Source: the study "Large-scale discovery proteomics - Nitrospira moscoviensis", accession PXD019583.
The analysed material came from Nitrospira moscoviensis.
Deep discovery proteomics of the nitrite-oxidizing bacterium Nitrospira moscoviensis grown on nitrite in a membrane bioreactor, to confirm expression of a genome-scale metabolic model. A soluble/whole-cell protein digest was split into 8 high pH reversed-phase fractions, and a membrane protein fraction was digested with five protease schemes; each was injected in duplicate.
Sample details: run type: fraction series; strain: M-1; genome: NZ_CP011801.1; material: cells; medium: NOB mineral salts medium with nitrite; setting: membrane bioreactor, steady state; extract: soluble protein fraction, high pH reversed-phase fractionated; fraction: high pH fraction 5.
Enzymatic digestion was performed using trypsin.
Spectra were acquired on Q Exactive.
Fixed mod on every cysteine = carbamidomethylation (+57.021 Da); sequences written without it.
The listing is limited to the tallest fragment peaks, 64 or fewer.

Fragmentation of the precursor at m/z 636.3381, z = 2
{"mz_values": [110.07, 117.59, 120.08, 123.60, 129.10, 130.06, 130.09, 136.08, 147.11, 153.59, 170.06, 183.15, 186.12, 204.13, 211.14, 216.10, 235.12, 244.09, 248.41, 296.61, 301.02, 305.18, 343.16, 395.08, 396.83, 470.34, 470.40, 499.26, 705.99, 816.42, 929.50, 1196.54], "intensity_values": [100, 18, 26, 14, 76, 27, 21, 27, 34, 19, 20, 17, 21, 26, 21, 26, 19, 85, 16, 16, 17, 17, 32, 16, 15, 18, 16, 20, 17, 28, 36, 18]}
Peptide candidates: {"NEVLGFLHSQK": "99%"}
Error: -4.2 ppm
Intensity explained: 55%
Bonds covered: 5 of 10
Observed mass: 1270.662 Da
Residues whose order the peaks leave open: N1-E2, G5-L7, H8-Q10
Labelled peaks:
| m/z | ion |
|---|---|
| 147.11 | y1 |
| 499.26 | y4 |
| 816.42 | y7 |
| 929.50 | y8 |
| 244.09 | b2 |
| 343.16 | b3 |
| 129.10 | y1-H2O |
| 130.09 | y1-NH3 |
| 216.10 | a2 |
| 110.07 | imm(H) |
| 120.08 | imm(F) |